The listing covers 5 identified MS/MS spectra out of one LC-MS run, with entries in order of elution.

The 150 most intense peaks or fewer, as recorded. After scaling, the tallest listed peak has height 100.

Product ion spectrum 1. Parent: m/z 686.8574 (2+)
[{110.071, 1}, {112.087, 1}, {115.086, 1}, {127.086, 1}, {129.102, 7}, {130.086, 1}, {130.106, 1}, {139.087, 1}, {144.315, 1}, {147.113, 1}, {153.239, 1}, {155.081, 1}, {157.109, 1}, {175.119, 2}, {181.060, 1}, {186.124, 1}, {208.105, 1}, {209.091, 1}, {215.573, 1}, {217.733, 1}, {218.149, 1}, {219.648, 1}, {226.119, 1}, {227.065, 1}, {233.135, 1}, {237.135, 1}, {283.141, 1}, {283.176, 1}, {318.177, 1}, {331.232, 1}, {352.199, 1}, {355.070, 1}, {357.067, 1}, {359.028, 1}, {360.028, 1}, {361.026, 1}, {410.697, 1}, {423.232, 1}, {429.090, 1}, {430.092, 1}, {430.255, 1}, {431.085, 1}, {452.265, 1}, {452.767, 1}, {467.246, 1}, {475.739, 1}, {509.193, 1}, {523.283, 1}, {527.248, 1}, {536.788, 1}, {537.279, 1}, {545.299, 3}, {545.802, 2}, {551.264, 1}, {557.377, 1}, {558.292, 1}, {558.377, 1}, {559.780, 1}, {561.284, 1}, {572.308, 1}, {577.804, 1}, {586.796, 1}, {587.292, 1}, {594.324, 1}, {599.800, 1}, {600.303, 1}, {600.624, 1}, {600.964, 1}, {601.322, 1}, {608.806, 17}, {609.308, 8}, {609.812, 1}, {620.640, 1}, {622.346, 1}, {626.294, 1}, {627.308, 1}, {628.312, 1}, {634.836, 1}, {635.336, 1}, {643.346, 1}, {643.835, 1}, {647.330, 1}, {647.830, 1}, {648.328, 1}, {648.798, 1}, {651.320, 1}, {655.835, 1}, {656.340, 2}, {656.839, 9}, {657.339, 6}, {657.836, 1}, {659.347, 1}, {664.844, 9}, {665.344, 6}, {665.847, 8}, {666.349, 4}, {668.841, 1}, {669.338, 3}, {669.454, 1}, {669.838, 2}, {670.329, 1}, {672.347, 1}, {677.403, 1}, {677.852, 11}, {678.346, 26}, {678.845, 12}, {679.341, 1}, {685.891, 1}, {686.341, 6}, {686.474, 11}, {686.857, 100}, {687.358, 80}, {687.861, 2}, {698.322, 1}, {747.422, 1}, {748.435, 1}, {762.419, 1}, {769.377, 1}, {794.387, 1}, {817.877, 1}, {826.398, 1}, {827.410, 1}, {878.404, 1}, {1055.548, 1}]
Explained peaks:
- 175.12: y1
- 423.23: y3
- 747.42: y6
- 452.27: y7^2
- 545.30: y9^2
- 155.08: b2
- 626.29: b6
- 794.39: b8
- 475.74: b9^2
- 599.80: b11^2
- 157.11: y1-18
- 536.79: y9-17^2
- 127.09: a2
- 677.85: precursor-18^2
- 678.35: precursor-17^2
- 686.86: precursor^2
- 112.09: imm. R-17
- 452.77: y7^2+i
- 545.80: y9^2+i
- 600.30: b11^2+i
- 678.85: precursor-17^2+i
- 679.34: precursor-17^2+2i
- 687.36: precursor^2+i
- 687.86: precursor^2+2i
Candidate peptides:
- GPEGERPARFTR [fairly confident]
Precursor mass error: -0.4 ppm | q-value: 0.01

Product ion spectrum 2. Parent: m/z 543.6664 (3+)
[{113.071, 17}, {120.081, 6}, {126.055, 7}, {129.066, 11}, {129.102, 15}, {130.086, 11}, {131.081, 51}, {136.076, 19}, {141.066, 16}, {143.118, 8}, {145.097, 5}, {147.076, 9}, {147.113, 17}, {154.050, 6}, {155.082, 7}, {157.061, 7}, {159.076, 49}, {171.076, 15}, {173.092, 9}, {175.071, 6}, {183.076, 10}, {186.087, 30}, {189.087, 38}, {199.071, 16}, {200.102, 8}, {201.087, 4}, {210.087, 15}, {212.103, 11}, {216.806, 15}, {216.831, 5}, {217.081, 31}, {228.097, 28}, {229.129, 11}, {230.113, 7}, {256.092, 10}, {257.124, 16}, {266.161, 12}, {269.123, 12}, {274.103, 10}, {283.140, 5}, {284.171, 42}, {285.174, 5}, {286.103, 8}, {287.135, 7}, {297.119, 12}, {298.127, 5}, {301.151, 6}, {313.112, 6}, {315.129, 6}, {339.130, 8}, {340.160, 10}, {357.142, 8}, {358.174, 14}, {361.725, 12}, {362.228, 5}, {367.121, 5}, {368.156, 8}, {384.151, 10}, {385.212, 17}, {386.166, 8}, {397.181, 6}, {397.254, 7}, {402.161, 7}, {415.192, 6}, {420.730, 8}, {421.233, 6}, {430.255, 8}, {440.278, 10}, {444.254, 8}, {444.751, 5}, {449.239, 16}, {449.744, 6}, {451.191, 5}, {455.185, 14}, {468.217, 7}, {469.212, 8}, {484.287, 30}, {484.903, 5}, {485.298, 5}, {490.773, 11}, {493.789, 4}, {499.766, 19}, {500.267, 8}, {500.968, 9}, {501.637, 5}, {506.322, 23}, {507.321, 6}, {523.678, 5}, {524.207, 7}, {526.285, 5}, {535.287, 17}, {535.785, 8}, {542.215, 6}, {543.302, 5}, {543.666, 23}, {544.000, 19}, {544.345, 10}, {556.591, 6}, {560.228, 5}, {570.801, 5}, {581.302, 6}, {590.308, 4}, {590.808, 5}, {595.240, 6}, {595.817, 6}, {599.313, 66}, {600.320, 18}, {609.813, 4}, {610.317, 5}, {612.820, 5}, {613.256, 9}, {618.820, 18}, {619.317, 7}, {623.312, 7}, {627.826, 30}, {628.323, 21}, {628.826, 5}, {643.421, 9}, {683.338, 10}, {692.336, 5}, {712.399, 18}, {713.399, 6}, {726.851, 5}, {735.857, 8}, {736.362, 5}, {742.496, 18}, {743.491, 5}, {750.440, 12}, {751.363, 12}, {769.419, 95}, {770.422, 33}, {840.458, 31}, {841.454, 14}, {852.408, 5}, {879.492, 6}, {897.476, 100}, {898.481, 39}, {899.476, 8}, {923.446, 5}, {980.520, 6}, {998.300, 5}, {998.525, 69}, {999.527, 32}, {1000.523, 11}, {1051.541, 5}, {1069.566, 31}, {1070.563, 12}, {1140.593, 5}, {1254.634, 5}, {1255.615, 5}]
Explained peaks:
- 147.11: y1
- 131.08: y2^2
- 643.42: y5
- 742.50: y6
- 440.28: y7^2
- 506.32: b4
- 750.44: b6
- 444.25: b7^2
- 493.79: b8^2
- 129.10: y1-18
- 130.09: y1-17
- 543.67: precursor^3
- 120.08: imm. F
- 507.32: b4+i
- 544.00: precursor^3+i
Candidate peptides:
- VRLHPFHVIRINK [fairly confident]
Precursor mass error: -0.8 ppm | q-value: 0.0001

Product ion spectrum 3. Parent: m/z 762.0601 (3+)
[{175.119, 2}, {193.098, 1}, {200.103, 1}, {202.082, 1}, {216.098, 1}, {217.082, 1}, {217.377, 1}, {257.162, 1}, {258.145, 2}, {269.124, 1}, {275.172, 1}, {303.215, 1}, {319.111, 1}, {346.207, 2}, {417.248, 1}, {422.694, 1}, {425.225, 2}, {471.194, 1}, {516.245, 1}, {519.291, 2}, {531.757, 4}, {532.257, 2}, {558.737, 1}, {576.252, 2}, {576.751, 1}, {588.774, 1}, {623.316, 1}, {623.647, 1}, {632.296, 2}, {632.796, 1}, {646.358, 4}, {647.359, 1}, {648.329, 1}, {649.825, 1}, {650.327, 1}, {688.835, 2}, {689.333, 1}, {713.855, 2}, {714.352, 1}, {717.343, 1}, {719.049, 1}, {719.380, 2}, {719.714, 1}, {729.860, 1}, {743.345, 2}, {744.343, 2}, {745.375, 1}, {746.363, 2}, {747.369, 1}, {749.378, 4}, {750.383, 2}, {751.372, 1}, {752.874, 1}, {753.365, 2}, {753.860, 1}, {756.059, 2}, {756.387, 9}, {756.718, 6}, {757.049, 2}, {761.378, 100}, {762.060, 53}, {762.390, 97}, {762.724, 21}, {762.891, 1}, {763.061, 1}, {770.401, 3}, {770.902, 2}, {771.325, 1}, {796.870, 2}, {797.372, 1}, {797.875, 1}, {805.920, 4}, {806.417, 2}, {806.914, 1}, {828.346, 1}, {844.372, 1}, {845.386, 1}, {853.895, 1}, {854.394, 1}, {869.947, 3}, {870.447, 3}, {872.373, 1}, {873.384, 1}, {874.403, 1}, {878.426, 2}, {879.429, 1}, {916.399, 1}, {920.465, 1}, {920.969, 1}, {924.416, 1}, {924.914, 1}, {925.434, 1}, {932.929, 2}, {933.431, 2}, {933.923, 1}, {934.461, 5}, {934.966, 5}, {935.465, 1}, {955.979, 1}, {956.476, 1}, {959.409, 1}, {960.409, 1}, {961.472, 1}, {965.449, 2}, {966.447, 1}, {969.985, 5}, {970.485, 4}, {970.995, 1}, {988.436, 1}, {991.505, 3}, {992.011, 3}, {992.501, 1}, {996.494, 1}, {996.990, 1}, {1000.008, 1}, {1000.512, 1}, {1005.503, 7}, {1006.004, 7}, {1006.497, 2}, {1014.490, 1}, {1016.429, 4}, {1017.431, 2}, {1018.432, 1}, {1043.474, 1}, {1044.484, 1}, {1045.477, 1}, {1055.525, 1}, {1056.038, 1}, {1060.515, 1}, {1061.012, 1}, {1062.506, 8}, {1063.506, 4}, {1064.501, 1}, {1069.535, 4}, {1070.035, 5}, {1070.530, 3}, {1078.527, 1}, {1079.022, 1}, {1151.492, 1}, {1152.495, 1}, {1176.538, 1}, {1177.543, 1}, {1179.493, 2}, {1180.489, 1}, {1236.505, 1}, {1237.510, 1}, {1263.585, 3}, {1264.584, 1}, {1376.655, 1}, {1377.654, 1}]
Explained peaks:
- 275.17: y2
- 346.21: y3
- 417.25: y4
- 745.38: y7
- 1000.01: y18^2
- 719.05: y19^3
- 743.35: b6
- 649.83: b11^2
- 713.86: b12^2
- 770.40: b13^2
- 805.92: b14^2
- 869.95: b15^2
- 934.46: b16^2
- 969.99: b17^2
- 1005.50: b18^2
- 1069.54: b19^2
- 257.16: y2-18
- 258.15: y2-17
- 955.98: y17-17^2
- 991.51: y18-17^2
- 269.12: b2-17
- 961.47: b17-17^2
- 996.49: b18-18^2
- 1060.52: b19-18^2
- 756.06: precursor-18^3
- 756.39: precursor-17^3
- 762.06: precursor^3
- 650.33: b11^2+i
- 714.35: b12^2+i
- 719.38: y19^3+i
- 719.71: y19^3+2i
- 756.72: precursor-17^3+i
- 757.05: precursor-17^3+2i
- 762.39: precursor^3+i
- 762.72: precursor^3+2i
- 763.06: precursor^3+3i
- 770.90: b13^2+i
- 806.42: b14^2+i
- 806.91: b14^2+2i
- 870.45: b15^2+i
- 934.97: b16^2+i
- 935.47: b16^2+2i
- 956.48: y17-17^2+i
- 970.49: b17^2+i
- 971.00: b17^2+2i
- 992.01: y18-17^2+i
- 996.99: b18-18^2+i
- 1000.51: y18^2+i
- 1006.00: b18^2+i
- 1061.01: b19-18^2+i
- 1070.04: b19^2+i
- 1070.53: b19^2+2i
Candidate peptides:
- ERAEQESARQLQLAQEAAQK [confident]
Precursor mass error: +0.8 ppm | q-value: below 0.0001 | Protein match: Plectin (Plec, Q9QXS1) | Position in protein: 2171-2190

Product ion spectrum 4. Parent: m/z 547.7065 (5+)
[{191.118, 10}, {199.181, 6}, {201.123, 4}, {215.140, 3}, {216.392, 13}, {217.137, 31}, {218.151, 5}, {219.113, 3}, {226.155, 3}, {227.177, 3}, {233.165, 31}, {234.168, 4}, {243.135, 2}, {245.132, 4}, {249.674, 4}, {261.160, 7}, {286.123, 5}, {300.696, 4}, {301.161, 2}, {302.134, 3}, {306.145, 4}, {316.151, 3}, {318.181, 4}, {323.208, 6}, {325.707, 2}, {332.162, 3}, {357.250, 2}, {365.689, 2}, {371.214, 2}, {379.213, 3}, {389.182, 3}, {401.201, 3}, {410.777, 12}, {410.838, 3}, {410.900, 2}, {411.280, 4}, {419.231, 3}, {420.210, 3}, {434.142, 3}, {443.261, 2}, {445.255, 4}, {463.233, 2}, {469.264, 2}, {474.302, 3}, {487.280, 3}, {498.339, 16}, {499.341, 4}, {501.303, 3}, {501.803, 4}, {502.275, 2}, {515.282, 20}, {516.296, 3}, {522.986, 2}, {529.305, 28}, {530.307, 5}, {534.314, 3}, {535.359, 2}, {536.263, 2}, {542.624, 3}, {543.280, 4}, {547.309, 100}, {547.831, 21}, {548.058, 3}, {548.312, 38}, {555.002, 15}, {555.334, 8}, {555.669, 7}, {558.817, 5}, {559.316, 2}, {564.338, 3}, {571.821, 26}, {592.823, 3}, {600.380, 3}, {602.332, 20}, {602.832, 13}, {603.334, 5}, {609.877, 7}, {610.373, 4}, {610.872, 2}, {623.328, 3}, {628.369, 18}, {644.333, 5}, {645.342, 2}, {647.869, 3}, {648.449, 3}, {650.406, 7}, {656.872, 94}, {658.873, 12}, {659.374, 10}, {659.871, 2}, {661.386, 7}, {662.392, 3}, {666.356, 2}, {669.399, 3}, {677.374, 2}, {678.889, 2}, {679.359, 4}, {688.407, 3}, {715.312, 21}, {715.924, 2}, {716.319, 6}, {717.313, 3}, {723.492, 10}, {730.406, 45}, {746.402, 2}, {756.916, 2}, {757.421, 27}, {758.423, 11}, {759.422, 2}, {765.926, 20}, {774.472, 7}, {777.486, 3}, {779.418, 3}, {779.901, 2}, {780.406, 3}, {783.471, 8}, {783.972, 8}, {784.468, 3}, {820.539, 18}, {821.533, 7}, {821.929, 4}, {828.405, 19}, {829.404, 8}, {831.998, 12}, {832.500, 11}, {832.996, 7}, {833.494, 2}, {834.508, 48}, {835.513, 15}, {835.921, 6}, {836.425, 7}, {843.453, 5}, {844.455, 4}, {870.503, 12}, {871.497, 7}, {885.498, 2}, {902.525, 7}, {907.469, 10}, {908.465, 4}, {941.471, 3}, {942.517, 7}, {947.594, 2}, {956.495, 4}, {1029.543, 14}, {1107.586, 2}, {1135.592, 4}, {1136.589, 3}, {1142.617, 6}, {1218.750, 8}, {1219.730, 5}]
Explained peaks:
- 498.34: y4
- 249.67: y4^2
- 723.49: y6
- 820.54: y7
- 410.78: y7^2
- 1218.75: y11
- 609.88: y11^2
- 783.47: y14^2
- 832.00: y15^2
- 555.00: y15^3
- 245.13: b2
- 332.16: b3
- 389.18: b4
- 835.92: b16^2
- 746.40: b21^3
- 217.14: a2
- 411.28: y7^2+i
- 499.34: y4+i
- 555.33: y15^3+i
- 555.67: y15^3+2i
- 610.37: y11^2+i
- 610.87: y11^2+2i
- 783.97: y14^2+i
- 784.47: y14^2+2i
- 832.50: y15^2+i
- 833.00: y15^2+2i
- 833.49: y15^2+3i
- 836.43: b16^2+i
Candidate peptides:
- MISGRPAMDIPPIHPGMIPPKPLIR [fairly confident]
Precursor mass error: -1.7 ppm | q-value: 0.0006 | Protein match: Protein PRRC2C (Prrc2c, Q3TLH4) | Position in protein: 724-748
Probable co-eluting peptide: ISRGTIEILSDVQLIKTGDK/4 at m/z 547.32, with b2 201.12, y4 420.21, y6 661.39, b7 757.42, y7 774.47, b8 870.50

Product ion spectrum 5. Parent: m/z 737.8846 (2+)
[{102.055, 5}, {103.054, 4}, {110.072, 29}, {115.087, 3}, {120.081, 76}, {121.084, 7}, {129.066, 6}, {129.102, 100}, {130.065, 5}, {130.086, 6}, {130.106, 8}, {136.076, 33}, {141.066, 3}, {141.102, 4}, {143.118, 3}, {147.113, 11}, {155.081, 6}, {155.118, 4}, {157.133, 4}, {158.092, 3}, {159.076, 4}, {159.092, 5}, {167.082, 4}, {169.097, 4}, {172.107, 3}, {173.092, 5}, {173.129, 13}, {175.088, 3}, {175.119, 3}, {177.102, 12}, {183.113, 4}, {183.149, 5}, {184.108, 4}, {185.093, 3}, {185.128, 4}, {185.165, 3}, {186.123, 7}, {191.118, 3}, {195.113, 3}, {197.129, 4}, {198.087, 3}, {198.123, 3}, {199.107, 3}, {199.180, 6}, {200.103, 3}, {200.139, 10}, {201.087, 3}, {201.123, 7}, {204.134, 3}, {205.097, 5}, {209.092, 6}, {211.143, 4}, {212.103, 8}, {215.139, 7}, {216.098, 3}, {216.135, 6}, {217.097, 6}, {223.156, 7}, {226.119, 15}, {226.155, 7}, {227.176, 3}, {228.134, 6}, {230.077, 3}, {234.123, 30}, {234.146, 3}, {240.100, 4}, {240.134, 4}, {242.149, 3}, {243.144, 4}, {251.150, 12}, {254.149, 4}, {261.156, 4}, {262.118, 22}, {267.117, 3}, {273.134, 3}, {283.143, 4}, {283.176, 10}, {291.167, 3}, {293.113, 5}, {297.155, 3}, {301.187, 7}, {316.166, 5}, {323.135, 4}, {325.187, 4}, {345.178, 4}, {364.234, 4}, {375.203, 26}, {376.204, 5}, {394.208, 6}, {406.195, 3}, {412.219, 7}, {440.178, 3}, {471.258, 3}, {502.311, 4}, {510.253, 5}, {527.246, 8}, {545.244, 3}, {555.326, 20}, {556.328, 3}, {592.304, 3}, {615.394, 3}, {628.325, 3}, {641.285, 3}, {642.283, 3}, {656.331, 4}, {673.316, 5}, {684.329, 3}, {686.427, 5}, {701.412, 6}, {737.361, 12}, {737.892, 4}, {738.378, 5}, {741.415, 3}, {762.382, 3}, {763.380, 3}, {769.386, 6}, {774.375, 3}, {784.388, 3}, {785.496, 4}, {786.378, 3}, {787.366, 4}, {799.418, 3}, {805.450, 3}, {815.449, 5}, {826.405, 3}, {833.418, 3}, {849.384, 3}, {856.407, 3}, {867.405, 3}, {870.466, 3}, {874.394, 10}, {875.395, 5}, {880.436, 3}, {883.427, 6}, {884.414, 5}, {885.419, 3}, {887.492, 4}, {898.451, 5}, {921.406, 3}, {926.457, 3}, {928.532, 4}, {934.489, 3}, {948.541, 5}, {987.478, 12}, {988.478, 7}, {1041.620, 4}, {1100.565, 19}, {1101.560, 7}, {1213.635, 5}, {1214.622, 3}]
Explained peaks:
- 147.11: y1
- 234.15: y2
- 510.25: y4
- 673.32: y5
- 787.37: y6
- 874.39: y7
- 987.48: y8
- 1100.57: y9
- 1213.64: y10
- 262.12: b2
- 375.20: b3
- 129.10: y1-18
- 130.09: y1-17
- 216.14: y2-18
- 345.18: y3-18
- 471.26: b4-17
- 234.12: a2
- 440.18: int. YFE
- 102.06: imm. E
- 120.08: imm. F
- 136.08: imm. Y
- 121.08: imm. F+i
- 130.11: y1-18+i
- 376.20: b3+i
- 875.40: y7+i
- 988.48: y8+i
- 1101.56: y9+i
Candidate peptides:
- NFIIISNYFESK [confident]
Precursor mass error: +2.9 ppm | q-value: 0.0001

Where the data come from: Organism of origin: Mus musculus. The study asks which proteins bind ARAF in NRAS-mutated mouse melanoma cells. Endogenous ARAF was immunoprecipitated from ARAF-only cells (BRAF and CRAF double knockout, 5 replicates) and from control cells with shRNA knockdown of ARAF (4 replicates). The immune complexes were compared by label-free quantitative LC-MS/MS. Conditions of this sample: strain: NRAS-mutated mouse melanoma cells; material: cultured melanoma cells; medium: HAM F-12 with 10% fetal bovine serum; extract: anti-ARAF immunoprecipitation, on-bead tryptic digest. The protease used was trypsin. Spectra were acquired by HCD fragmentation; the instrument was Q Exactive HF-X.